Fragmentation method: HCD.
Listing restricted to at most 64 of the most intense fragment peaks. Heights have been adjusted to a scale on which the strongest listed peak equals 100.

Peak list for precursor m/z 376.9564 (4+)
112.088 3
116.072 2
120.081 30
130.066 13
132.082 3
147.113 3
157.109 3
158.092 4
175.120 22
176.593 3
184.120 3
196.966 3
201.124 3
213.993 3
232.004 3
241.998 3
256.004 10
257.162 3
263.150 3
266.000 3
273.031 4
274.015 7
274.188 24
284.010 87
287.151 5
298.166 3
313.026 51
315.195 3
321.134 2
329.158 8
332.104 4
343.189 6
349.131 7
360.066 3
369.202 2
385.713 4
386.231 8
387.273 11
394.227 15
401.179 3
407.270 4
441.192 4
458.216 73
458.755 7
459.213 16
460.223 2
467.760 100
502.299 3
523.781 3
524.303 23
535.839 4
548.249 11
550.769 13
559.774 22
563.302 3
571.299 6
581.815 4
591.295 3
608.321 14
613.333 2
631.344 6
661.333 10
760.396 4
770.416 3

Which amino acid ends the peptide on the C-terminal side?
The residue is arginine (R).

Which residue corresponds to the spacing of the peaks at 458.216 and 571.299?
For a gap of 113.083, the match is leucine or isoleucine (L/I), with residue mass 113.084.

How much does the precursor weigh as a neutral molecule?
Result 1503.796 Da; calc: (m/z − 1.00728) × 4.

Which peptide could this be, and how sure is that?
RWDLFREDLVR
Estimated confidence: 99%
Next best: none in contention

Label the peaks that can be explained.
mz,ion
112.088,R-NH3 immonium
120.081,F immonium
157.109,y1-H2O
158.092,y1-NH3
175.120,y1
257.162,y2-NH3
263.150,y6+++
274.188,y2
315.195,a2
343.189,b2
385.713,y6-NH3++
387.273,y3
394.227,y6++
401.179,internal-RED
441.192,b3-NH3
458.216,b3
458.755,y7-H2O++
467.760,y7++
502.299,y4
524.303,y8++
548.249,internal-FRED
550.769,b8-H2O++
559.774,b8++
571.299,b4
581.815,y9++
613.333,y5-H2O
631.344,y5
770.416,y6-NH3